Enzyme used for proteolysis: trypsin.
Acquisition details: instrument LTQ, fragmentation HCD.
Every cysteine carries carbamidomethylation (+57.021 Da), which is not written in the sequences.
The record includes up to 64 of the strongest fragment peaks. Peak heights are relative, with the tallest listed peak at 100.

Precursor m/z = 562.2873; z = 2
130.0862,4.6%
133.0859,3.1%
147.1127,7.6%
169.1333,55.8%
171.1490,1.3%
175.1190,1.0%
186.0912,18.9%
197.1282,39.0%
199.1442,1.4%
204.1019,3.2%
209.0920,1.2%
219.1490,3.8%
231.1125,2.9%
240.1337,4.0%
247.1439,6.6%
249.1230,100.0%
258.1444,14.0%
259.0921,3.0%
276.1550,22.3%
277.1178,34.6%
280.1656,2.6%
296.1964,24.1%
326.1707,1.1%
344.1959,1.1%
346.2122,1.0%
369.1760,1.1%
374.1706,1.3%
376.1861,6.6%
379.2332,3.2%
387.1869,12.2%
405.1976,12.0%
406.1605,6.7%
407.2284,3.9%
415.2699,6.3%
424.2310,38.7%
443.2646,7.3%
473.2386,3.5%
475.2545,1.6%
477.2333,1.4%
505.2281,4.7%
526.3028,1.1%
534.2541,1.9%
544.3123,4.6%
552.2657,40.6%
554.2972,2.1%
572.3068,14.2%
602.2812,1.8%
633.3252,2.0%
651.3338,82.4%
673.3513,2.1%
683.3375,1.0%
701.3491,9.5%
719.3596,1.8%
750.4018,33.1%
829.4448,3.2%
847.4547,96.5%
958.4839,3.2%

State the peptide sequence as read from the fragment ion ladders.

The neutral mass is 1122.560 Da for the 2+ precursor at m/z 562.2873.

y series, read from the C-terminus, beginning at water plus a proton (19.018):
y1 147.1127: +128.0949 = K
y2 276.1550: +129.0423 = E
y3 405.1976: +129.0426 = E
y4 552.2657: +147.0681 = F
y5 651.3338: +99.0681 = V
y6 750.4018: +99.0680 = V
y7 847.4547: +97.0529 = P
The whole peptide (MH+) lies 276.11 above the last y ion, matching a gap that could be E + F

b ladder, read from the N-terminal end, beginning with a proton (1.007):
b2 277.1178: +276.1105 = a gap that could be E + F
b3 374.1706: +97.0528 = P
b4 473.2386: +99.0680 = V
b5 572.3068: +99.0682 = V

Result: <gap 276.1105>PVVFEEK, incomplete where a mass is shown.

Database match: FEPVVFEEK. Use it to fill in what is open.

276.1105: FE, 276.111 by calculation
Whole peptide: calculated 1122.560 Da, measured 1122.560.

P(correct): 99%
Fragment ions: a2 at 249.1230, y7 at 847.4547, y5 at 651.3338, internal PV-CO at 169.1333, y4 at 552.2657, internal PV at 197.1282, y7++ at 424.2310, b2 at 277.1178, y6 at 750.4018, internal PVV at 296.1964, y2 at 276.1550, b5 at 572.3068, y2-H2O at 258.1444, y3-H2O at 387.1869, y3 at 405.1976, internal PVVFEE at 701.3491, y1 at 147.1127, internal PVVF at 443.2646, internal FEE at 406.1605, internal VF at 247.1439, internal VFE at 376.1861, internal VFEE at 505.2281, a5 at 544.3123, y1-NH3 at 130.0862, internal VF-CO at 219.1490, b4 at 473.2386, y7-H2O at 829.4448, y8-H2O at 958.4839, internal EE at 259.0921, b5-H2O at 554.2972, y5-H2O at 633.3252, y4-H2O at 534.2541, internal VVFE at 475.2545, internal VV at 199.1442, internal VV-CO at 171.1490, b3 at 374.1706, y5++ at 326.1707, internal VVF at 346.2122